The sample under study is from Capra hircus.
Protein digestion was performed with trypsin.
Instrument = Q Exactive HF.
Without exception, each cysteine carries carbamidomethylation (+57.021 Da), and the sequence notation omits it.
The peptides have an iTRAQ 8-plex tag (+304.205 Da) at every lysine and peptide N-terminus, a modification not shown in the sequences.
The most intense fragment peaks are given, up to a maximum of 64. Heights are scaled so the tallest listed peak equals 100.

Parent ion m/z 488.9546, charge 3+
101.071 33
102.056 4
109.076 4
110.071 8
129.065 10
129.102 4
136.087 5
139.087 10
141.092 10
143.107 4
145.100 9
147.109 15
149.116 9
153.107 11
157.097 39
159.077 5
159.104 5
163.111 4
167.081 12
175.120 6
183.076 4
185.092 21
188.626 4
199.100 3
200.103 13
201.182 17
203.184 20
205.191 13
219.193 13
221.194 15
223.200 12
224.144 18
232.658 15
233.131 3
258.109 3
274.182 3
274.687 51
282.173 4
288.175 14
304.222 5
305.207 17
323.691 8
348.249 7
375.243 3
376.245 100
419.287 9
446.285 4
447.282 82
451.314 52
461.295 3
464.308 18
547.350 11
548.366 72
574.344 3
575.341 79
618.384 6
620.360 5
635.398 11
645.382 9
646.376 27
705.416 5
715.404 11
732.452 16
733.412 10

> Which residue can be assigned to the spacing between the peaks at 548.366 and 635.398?
A residue mass of 87.032, that of serine (S), matches the observed gap of 87.032.

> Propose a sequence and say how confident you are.
AAQASPSPK
Assignment confidence: 99%

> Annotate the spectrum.
imm(Q): 101.071
SP-CO internal: 157.097
AS internal: 159.077
SP-H2O internal: 167.081
SP internal: 185.092
AQ internal: 200.103
y2(2+): 274.687
whole tag: 305.207
a1: 348.249
b1: 376.245
a2: 419.287
b2: 447.282
y1: 451.314
a3: 547.350
y2: 548.366
b3: 575.341
a4: 618.384
y3: 635.398
b4: 646.376
a5: 705.416
b5-H2O: 715.404
y4: 732.452
b5: 733.412

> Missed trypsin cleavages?
No.

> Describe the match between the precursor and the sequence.
Calculated m/z 488.9592 implies an error of -9.4 ppm.

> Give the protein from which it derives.
ATP synthase subunit beta (ATP5F1B, A0A8C2SEU8), residues 102 to 110.